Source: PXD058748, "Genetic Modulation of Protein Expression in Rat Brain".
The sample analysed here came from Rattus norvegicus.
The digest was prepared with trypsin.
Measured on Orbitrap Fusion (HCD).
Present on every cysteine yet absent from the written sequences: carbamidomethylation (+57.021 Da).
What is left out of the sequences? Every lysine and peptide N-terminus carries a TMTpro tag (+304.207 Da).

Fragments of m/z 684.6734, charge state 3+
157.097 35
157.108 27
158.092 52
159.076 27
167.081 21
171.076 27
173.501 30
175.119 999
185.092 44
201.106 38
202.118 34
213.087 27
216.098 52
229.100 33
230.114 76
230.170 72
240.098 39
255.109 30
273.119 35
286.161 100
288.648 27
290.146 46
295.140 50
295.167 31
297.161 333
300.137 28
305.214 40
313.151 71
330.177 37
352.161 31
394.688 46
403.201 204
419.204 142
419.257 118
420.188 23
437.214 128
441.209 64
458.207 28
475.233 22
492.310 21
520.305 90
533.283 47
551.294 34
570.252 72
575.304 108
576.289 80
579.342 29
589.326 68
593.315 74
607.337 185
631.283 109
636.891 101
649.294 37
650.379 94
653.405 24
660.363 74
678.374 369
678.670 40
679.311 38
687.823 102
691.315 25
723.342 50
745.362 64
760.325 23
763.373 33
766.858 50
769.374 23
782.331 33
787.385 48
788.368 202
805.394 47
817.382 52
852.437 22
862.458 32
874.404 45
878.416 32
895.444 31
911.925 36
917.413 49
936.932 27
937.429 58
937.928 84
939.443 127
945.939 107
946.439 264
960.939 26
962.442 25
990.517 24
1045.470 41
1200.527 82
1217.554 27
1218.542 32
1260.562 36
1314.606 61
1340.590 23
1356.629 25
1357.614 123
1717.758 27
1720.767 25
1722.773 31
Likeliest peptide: NTSAPSQQEPDRFDR
Probability: 99%
Modifications: only the fixed ones; Molecular formula: C79[13C]7H135N25[15N]2O31; Calculated monoisotopic mass: 2050.9993 Da; Share of listed intensity explained: 70%; Bonds covered: 11 of 14; From protein: Transient receptor potential cation channel subfamily V member 2 (Trpv2, Q9WUD2); Measured neutral mass: 2050.998 Da
Peak identities: y1 175.12; y2 290.15; y3 437.21; y4 593.32; y4(2+) 297.16; y6 805.39; y6(2+) 403.20; y11(2+) 687.82; y12(2+) 723.34; y13(2+) 766.86; y14(2+) 817.38; b1 419.26; b2 520.31; b3 607.34; b4 678.37; b6 862.46; b7 990.52; b14(2+) 939.44; y1-H2O 157.11; y1-NH3 158.09; y2-NH3 273.12; y3-H2O 419.20; y3-NH3 420.19; y4-H2O 575.30; y4-NH3 576.29; y4-NH3(2+) 288.65; y5-NH3 691.32; y6-H2O 787.39; y6-NH3 788.37; y6-NH3(2+) 394.69; y7-NH3 917.41; y8-NH3 1045.47; y10-NH3 1260.56; y11-H2O 1356.63; y11-NH3 1357.61; y11-NH3(2+) 679.31; b3-H2O 589.33; b4-H2O 660.36; a2 492.31; a3 579.34; a4 650.38; p-H2O(3+) 678.67; internal PS-CO 157.10; internal SA 159.08; internal PS-H2O 167.08; internal PS 185.09; internal PD 213.09; internal SQ 216.10; internal PSQ-H2O 295.14; internal PSQ 313.15; internal PSQQ 441.21; internal PSQQE 570.25; internal PDRFD 631.28; whole tag 305.21